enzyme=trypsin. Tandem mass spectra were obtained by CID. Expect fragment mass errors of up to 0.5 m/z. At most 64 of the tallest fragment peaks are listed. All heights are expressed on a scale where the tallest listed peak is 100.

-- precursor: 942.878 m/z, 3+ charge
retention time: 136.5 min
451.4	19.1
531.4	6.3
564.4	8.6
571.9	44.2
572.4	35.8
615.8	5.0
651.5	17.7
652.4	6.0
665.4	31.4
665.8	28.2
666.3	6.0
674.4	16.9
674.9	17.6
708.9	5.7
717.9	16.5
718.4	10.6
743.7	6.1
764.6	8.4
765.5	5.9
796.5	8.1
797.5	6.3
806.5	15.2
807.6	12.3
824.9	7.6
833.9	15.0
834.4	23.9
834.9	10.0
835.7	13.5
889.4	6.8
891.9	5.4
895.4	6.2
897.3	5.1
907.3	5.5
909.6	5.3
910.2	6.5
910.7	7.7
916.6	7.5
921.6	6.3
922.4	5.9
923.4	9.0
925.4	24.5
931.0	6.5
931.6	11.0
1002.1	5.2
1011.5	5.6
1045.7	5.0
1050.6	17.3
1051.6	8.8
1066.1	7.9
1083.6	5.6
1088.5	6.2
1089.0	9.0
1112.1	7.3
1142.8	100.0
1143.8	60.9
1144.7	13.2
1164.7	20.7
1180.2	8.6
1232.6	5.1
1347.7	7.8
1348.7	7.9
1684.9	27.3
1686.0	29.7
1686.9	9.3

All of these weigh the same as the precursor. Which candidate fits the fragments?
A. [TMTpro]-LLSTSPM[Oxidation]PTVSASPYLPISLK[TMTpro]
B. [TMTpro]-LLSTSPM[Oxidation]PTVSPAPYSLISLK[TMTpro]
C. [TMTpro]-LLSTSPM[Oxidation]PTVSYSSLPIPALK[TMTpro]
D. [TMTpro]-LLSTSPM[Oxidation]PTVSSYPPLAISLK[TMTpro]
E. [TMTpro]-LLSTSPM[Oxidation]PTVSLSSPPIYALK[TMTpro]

[TMTpro]-LLSTSPM[Oxidation]PTVSSYPPLAISLK[TMTpro], choice D.

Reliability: 99%
Fragment matches: 451.4 y1 | 564.4 y2 | 651.5 y3 | 764.6 y4 | 835.7 y5 | 1045.7 y7 | 1142.8 y8 | 571.9 y8++ | 531.4 b2 | 806.5 b5 | 1050.6 b7 | 1347.7 b10 | 674.4 b10++ | 717.9 b11++ | 1684.9 b13 | 1089.0 b18++ | 1002.1 y16-H2O++ | 665.4 b10-H2O++ | 708.9 b11-H2O++ | 833.9 b13-H2O++ | 931.0 b15-H2O++ | 652.4 y3 13C | 1051.6 b7 13C | 1143.8 y8 13C | 1348.7 b10 13C | 1686.0 b13 13C